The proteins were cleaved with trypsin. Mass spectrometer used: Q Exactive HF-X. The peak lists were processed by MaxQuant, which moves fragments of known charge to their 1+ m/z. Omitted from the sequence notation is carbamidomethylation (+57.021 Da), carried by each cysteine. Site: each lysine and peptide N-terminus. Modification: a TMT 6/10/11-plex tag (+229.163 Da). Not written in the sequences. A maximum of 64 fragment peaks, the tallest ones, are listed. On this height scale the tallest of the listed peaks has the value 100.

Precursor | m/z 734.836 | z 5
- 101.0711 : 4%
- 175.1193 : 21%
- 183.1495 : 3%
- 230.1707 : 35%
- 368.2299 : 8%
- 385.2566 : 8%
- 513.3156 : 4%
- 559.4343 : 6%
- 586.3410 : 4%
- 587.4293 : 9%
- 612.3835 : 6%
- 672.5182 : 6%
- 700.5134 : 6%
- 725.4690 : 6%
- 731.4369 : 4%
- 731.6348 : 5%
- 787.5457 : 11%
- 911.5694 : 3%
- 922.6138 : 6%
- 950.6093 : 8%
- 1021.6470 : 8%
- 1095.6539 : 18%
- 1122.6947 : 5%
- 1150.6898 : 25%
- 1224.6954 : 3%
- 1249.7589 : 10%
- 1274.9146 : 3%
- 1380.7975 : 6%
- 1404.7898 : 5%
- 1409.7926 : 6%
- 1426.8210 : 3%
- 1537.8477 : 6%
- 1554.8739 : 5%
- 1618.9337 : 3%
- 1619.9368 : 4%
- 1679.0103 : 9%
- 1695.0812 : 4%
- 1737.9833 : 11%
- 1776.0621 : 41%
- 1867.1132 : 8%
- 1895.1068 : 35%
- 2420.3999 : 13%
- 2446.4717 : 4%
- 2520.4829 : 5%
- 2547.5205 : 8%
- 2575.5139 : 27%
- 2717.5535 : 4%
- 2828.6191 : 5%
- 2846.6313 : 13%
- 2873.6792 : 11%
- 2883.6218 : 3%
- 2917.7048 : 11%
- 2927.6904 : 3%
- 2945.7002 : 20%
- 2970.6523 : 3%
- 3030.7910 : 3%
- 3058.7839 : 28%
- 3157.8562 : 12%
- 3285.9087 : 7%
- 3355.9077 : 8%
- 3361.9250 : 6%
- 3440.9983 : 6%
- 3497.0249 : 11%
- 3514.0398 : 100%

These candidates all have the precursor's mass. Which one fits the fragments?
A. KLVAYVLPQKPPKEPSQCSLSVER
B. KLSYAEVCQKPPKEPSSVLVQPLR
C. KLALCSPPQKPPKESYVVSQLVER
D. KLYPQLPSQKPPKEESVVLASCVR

The answer is B.

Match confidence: 99%
Annotated peaks: 101.0711 imm Q, 175.1193 y1, 230.1707 tag ion, 368.2299 y3-NH3, 385.2566 y3, 513.3156 y4, 559.4343 a1, 587.4293 b1, 612.3835 y5, 672.5182 a2, 700.5134 b2, 725.4690 y6, 731.4369 precursor-NH3^5, 731.6348 precursor-NH3^5 iso1, 787.5457 b3, 911.5694 y8, 922.6138 a4, 950.6093 b4, 1021.6470 b5, 1095.6539 y10, 1122.6947 a6, 1150.6898 b6, 1224.6954 y11, 1249.7589 b7, 1409.7926 b8, 1537.8477 b9, 1679.0103 y13, 1776.0621 y14, 1867.1132 a10, 1895.1068 b10, 2446.4717 b13, 2520.4829 y18, 2547.5205 a14, 2575.5139 b14, 2828.6191 b17-H2O, 2846.6313 b17, 2883.6218 y21, 2917.7048 a18, 2927.6904 b18-H2O, 2945.7002 b18, 2970.6523 y22, 3030.7910 a19, 3058.7839 b19, 3157.8562 b20, 3285.9087 b21